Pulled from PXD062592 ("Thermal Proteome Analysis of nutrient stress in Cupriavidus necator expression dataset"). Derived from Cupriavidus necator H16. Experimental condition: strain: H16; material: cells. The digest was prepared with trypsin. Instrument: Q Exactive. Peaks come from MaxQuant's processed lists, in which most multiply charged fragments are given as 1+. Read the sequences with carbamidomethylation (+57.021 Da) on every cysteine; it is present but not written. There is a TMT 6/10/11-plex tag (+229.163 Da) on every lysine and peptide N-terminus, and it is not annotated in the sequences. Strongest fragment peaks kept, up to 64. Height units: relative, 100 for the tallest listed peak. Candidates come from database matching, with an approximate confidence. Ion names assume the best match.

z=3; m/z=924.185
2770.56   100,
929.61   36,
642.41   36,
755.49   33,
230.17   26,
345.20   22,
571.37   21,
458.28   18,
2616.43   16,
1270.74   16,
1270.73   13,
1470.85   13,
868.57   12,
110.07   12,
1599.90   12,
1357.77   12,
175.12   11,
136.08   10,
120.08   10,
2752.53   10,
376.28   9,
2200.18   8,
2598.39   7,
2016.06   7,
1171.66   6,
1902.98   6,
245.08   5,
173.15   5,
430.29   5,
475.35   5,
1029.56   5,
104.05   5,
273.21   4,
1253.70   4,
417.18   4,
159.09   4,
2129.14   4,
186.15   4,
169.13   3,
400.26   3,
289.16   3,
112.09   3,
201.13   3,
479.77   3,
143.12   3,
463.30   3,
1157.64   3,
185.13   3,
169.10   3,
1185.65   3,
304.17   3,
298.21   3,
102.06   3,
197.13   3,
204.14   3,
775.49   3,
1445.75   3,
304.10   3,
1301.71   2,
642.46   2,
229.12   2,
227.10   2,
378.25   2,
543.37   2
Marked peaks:
mz,ion
175.12,y1
289.16,y2
929.61,y6
1270.73,y9
1357.77,y10
1470.85,y11
1599.90,y12
1902.98,y15
2016.06,y16
2129.14,y17
2200.18,y18
345.20,b1
458.28,b2
571.37,b3
642.41,b4
755.49,b5
868.57,b6
1171.66,b9
1253.70,y9-NH3
430.29,a2
543.37,a3
2770.56,precursor
185.13,int IA
201.13,int LS
227.10,int PE
245.08,int DE
298.21,int IIA
304.10,int GMD
417.18,int LGMD
102.06,immonium E
104.05,immonium M
112.09,immonium R-NH3
230.17,cleaved tag
Assignment: DIIAILGMDELSPEDKLAVNR, confident
Explained intensity: 73% | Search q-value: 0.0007 | Protein: ATP synthase subunit beta (atpD, Q0K5M7) | Residues the ladder does not order: G7-D9, P13-D15, K16-V19